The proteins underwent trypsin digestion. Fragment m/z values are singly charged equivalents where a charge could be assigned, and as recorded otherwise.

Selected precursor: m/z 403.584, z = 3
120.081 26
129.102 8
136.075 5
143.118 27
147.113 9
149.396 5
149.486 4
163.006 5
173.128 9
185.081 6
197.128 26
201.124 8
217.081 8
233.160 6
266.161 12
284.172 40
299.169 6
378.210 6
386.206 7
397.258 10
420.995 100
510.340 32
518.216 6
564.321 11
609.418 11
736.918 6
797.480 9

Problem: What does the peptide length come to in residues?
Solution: The peptide is 11 residues long.

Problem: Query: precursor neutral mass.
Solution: 1207.730 Da, obtained as 3 × (m/z − 1.00728).

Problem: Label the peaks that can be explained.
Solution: 147.11: y1 | 284.17: y2 | 397.26: y3 | 510.34: y4 | 609.42: y5 | 797.48: y7 | 299.17: b3 | 129.10: y1-H2O | 266.16: y2-H2O

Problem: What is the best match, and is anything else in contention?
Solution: QLGISTVLIHK
Estimated confidence: confident
Close rivals: none

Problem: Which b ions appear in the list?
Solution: b3.